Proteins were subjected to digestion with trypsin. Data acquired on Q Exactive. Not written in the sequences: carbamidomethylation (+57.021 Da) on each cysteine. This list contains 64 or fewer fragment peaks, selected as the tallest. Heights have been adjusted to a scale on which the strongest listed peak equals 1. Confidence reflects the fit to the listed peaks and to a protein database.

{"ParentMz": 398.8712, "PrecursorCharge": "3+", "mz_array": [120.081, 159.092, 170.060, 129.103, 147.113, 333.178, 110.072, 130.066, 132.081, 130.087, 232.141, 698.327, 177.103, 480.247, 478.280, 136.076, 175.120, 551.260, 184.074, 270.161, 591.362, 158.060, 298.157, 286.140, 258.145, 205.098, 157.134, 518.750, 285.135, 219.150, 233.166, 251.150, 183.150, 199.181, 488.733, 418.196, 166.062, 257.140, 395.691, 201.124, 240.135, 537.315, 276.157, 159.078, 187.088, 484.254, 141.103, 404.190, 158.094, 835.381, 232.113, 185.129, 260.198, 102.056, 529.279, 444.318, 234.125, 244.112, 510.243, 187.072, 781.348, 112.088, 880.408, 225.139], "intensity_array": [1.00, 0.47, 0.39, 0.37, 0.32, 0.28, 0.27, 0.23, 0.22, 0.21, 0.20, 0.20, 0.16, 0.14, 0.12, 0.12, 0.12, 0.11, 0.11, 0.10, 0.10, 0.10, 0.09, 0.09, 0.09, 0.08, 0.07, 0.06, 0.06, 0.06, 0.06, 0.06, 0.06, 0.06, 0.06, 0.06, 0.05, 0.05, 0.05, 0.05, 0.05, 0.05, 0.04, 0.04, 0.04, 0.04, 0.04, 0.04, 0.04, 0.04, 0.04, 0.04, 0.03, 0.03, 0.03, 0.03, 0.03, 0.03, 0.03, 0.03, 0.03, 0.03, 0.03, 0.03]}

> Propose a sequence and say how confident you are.
WKVDWFGEK
Estimated probability: 99%
Not ruled out: none found

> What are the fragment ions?
immonium E = 102.056 | immonium F = 120.081 | y1-H2O = 129.103 | y2-NH3++ = 130.066 | y1-NH3 = 130.087 | y1 = 147.113 | b2++ = 158.094 | internal-GE-CO = 159.078 | immonium W = 159.092 | internal-FG-CO = 177.103 | internal-GE = 187.072 | internal-FG = 205.098 | y4-NH3++ = 232.113 | y2-H2O = 258.145 | y2 = 276.157 | b2-NH3 = 298.157 | y3 = 333.178 | y4 = 480.247 | b4 = 529.279 | b5-NH3 = 698.327 | y6 = 781.348 | y7 = 880.408

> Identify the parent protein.
Mitochondrial inner membrane protease atp23 (atp23, Q7RYM1), residues 201 to 209.

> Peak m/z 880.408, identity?
The identity of the m/z 880.408 peak is y7: the last 7 residues (VDWFGEK), charge 1+.

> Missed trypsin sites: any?
1, C-terminal to K2.